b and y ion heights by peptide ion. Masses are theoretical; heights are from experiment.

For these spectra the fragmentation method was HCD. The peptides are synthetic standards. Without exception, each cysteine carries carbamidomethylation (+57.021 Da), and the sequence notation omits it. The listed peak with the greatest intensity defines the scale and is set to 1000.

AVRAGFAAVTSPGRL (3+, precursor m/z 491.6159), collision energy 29
744.4152 | 1000 <b8>
630.3569 | 930 <y6>
442.2773 | 640 <y4>
529.3093 | 460 <y5>
673.3780 | 390 <b7>
843.4835 | 200 <b9>
221.6423 | 170 <y4 2+>
729.4254 | 150 <y7>
372.7112 | 110 <b8 2+>
602.3409 | 100 <b6>
472.7693 | 80 <b10 2+>
337.1927 | 60 <b7 2+>
265.1583 | 50 <y5 2+>
345.2245 | 40 <y3>
800.4625 | 40 <y8>
171.1128 | 30 <b2>
301.6741 | 20 <b6 2+>
327.2139 | 20 <b3>
422.2454 | 20 <b9 2+>
651.8675 | 20 <y13 2+>
944.5312 | 20 <b10>
132.1019 | 10 <y1>
398.2510 | 10 <b4>

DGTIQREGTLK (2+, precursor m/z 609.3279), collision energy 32
551.8144 | 1000 <y10 2+>
147.1128 | 530 <y1>
958.4589 | 350 <b9>
1071.5430 | 320 <b10>
274.1034 | 310 <b3>
831.4683 | 300 <y7>
260.1969 | 220 <y2>
703.4097 | 170 <y6>
472.7798 | 160 <y8 2+>
523.3036 | 160 <y9 2+>
944.5524 | 160 <y8>
418.2660 | 120 <y4>
800.3897 | 100 <b7>
857.4112 | 90 <b8>
547.3086 | 60 <y5>
671.3471 | 60 <b6>
173.0557 | 50 <b2>
361.2445 | 40 <y3>
416.2378 | 40 <y7 2+>
387.1874 | 30 <b4>
479.7331 | 30 <b9 2+>
1045.6000 | 30 <y9>
429.2092 | 10 <b8 2+>

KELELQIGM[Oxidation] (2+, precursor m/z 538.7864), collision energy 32
223.0747 | 1000 <y2>
166.0532 | 650 <y1>
741.4141 | 270 <b6>
336.1588 | 210 <y3>
613.3555 | 170 <b5>
500.2715 | 120 <b4>
854.4982 | 120 <b7>
911.5197 | 70 <b8>
258.1448 | 50 <b2>
464.2173 | 40 <y4>
577.3014 | 30 <y5>

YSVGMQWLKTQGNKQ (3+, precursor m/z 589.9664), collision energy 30
709.8641 | 1000 <y12 2+>
759.3983 | 807 <y13 2+>
147.0764 | 758 <y1>
802.9143 | 742 <y14 2+>
251.1026 | 516 <b2>
681.3533 | 194 <y11 2+>
446.2358 | 177 <y4>
675.3420 | 145 <y6>
916.5211 | 145 <y8>
1102.6003 | 145 <y9>
615.8331 | 129 <y10 2+>
275.1714 | 113 <y2>
551.8038 | 113 <y9 2+>
402.2221 | 48 <y7 2+>
458.7642 | 48 <y8 2+>
574.2944 | 48 <y5>
195.1108 | 32 <y3 2+>
407.1925 | 32 <b4>

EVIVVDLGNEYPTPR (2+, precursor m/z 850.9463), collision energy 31
1161.5535 | 1000 <y10>
1260.6219 | 980 <y11>
229.1183 | 830 <b2>
933.4424 | 830 <y8>
342.2024 | 720 <b3>
1046.5265 | 480 <y9>
470.2722 | 470 <y4>
1359.6903 | 470 <y12>
633.3355 | 360 <y5>
441.2708 | 320 <b4>
876.4210 | 260 <y7>
272.1717 | 170 <y2>
175.1190 | 110 <y1>
762.3781 | 90 <y6>
1472.7744 | 90 <y13>
655.3661 | 80 <b6>
540.3392 | 70 <b5>
1068.5571 | 40 <b10>

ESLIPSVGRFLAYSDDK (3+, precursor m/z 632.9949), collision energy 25
727.8674 | 1000 <y13 2+>
330.1660 | 70 <b3>
784.4094 | 50 <y14 2+>
840.9514 | 40 <y15 2+>
217.0819 | 20 <b2>
262.1397 | 20 <y2>
443.2500 | 20 <b4>
679.3409 | 20 <y12 2+>
586.2908 | 10 <y10 2+>

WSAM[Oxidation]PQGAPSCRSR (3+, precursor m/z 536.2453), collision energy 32
558.2723 | 1000 <y10 2+>
710.8246 | 400 <y13 2+>
667.3086 | 320 <y12 2+>
631.7900 | 130 <y11 2+>
445.7167 | 100 <y8 2+>
274.1186 | 50 <b2>
509.7460 | 50 <y9 2+>
345.1557 | 30 <b3>
381.6874 | 30 <y6 2+>
492.1911 | 30 <b4>
175.1190 | 10 <y1>
665.3148 | 10 <y5>
890.4261 | 10 <y8>

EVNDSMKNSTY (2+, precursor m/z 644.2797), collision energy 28
182.0812 | 1000 <y1>
1059.4412 | 910 <y9>
830.3713 | 430 <y7>
283.1288 | 410 <y2>
229.1183 | 400 <b2>
612.2988 | 380 <y5>
945.3982 | 310 <y8>
743.3392 | 280 <y6>
1005.4306 | 210 <b9>
1106.4783 | 200 <b10>
545.2202 | 120 <b5>
918.3986 | 90 <b8>
343.1612 | 60 <b3>
458.1881 | 60 <b4>
503.2189 | 60 <b9 2+>
530.2242 | 60 <y9 2+>
676.2607 | 50 <b6>
370.1609 | 30 <y3>
459.7029 | 30 <b8 2+>
484.2038 | 30 <y4>
804.3557 | 30 <b7>
553.7428 | 20 <b10 2+>

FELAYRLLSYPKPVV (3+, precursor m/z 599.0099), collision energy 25
759.9557 | 1000 <y13 2+>
277.1183 | 440 <b2>
703.4138 | 330 <y12 2+>
824.4771 | 160 <y14 2+>
539.3552 | 120 <y5>
314.2074 | 110 <y3>
667.8952 | 110 <y11 2+>
390.2024 | 80 <b3>
789.4505 | 80 <y7>
118.0863 | 50 <y1>
839.4718 | 40 <b14 2+>
447.2476 | 30 <b7 2+>
390.7056 | 20 <b6 2+>
503.7896 | 20 <b8 2+>
702.4185 | 20 <y6>
893.4880 | 20 <b7>
1006.5720 | 20 <b8>
1256.6674 | 20 <b10>
461.2395 | 10 <b4>